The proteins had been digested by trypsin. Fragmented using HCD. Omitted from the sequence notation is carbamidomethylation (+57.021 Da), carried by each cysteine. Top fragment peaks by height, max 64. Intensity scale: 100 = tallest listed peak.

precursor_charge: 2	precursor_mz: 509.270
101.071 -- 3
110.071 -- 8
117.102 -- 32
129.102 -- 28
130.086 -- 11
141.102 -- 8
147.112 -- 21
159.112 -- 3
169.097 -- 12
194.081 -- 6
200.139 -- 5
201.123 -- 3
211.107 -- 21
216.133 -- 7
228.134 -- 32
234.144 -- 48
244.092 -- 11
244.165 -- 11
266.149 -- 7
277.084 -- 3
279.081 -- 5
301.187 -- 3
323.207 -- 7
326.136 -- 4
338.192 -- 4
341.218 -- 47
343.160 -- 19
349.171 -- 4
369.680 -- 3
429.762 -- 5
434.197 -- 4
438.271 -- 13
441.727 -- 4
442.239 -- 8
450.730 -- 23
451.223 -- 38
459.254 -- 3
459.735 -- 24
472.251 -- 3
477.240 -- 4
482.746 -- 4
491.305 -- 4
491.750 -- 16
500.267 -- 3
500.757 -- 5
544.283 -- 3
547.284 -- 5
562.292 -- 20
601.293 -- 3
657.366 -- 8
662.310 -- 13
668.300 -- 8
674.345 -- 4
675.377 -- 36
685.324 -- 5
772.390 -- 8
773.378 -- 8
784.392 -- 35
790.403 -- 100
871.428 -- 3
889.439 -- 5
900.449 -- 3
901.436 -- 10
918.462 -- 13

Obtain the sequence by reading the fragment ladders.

The neutral mass of the precursor (m/z 509.270, 2+) is 1016.525 Da.

With water plus a proton (19.018) as the starting point, the y ladder from the C-terminus reads:
y1 147.112: +128.094 = K
y2 234.144: +87.032 = S
y3 349.171: +115.027 = D
y5 562.292: +213.121 = a gap (could be G + R, or N + V, in either order)
y6 675.377: +113.085 = L/I
y7 790.403: +115.026 = D
y8 918.462: +128.059 = Q
Step from the final y ion to the whole peptide (MH+): 99.07 = V

The b series goes from the N-terminus, and its starting value is a proton (1.007):
b2 228.134: +227.127 = a gap (could be A + R, or L/I + N, or Q + V, in either order)
b3 343.160: +115.026 = D
b ion 784.392: +441.232 = an unread stretch
b ion 871.428: +87.036 = S
Gap from the last b ion to MH+ - H2O: 128.09 = K

That gives VQDL[213.121]DSK; these steps do not settle the rest. Leu and Ile weigh the same, so both are written L.

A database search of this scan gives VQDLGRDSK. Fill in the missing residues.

The gap of 213.121 is GR, calculated 213.123.
The peptide's calculated mass is 1016.525 Da.

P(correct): 0.99
Fragment assignments:
imm. Q	101.071
y(1)-18	129.102
y(1)-17	130.086
y(1)	147.112
a(2)	200.139
b(2)-17	211.107
y(2)-18	216.133
b(2)	228.134
y(2)	234.144
int. QD	244.092
b(3)-17	326.136
y(6)^2	338.192
b(3)	343.160
y(3)	349.171
int. DLGR	442.239
y(8)-18^2	450.730
y(8)-17^2	451.223
y(8)^2	459.735
parent-18^2	500.267
parent-17^2	500.757
y(5)-18	544.283
y(5)	562.292
y(6)-18	657.366
y(6)	675.377
y(7)-18	772.390
y(7)-17	773.378
b(7)	784.392
y(7)	790.403
b(8)	871.428
y(8)-18	900.449
y(8)-17	901.436
y(8)	918.462